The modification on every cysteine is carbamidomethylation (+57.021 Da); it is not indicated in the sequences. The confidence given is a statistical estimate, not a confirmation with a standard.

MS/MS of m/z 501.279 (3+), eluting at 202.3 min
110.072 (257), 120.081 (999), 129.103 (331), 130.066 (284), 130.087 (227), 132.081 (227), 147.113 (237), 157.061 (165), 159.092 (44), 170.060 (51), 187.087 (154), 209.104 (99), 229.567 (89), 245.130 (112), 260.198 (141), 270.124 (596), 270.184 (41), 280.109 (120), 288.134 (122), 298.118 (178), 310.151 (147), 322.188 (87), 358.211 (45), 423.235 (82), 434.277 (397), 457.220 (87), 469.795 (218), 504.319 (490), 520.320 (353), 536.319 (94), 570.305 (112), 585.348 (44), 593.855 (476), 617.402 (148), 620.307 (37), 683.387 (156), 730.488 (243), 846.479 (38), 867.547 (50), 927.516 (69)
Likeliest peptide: EWFTAHIIPFLK
Posterior probability: 99%
Also possible: none close
Modified residues: none | Molecular formula: C76H108N16O16 | Theoretical neutral mass: 1500.8129 Da | Bonds covered: 9 of 11 | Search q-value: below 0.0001 | Taxon: Mus musculus | Precursor neutral mass: 1500.815 Da | Residues the ladder does not order: E1-W2, P9-F10
Marked peaks: 110.072 -> imm. H | 120.081 -> imm. F | 129.103 -> y1-H2O+ | 130.087 -> y1-NH3+ | 147.113 -> y1+ | 159.092 -> imm. W | 209.104 -> int. AH | 245.130 -> int. PF | 260.198 -> y2+ | 288.134 -> a2+ | 298.118 -> b2-H2O+ | 310.151 -> int. TAH | 322.188 -> int. AHI | 358.211 -> int. IPF | 423.235 -> int. TAHI | 434.277 -> y7++ | 457.220 -> int. FTAH | 469.795 -> y8++ | 504.319 -> y4+ | 520.320 -> y9++ | 593.855 -> y10++ | 617.402 -> y5+ | 730.488 -> y6+ | 867.547 -> y7+

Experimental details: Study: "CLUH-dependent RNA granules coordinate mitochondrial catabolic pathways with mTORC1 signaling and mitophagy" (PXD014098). The sample originates from Mus musculus. Experimental condition: material: primary hepatocytes; genotype: liver-specific Cluh knockout. Digestion enzyme: trypsin. Tandem mass spectra were obtained on Q Exactive by means of HCD fragmentation.